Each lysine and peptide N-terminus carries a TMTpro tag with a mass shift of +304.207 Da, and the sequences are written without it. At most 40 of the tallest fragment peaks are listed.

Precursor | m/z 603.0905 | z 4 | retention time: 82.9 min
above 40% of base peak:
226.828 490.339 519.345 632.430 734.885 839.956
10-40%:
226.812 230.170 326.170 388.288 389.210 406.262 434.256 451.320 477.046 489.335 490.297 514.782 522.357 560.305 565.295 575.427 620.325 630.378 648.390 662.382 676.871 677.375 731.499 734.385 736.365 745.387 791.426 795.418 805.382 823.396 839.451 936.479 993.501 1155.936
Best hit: EMNGSLGVLAQQLQNAK
Confidence: high
Modifications: only the fixed ones
Mass error: -0.6 ppm
Intensity explained: 18%
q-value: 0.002
Measured neutral mass: 2408.333 Da
Order not fixed by the main ion series: N3-G4, V8-N15
Peak annotations: a1 406.262 | b1 434.256 | y1 451.320 | y2 522.357 | b2 565.295 | b4 736.365 | b5-H2O 805.382 | b5 823.396 | b6 936.479 | b7 993.501

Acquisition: Protein digestion was performed with trypsin. MS instrument: Orbitrap Fusion Lumos.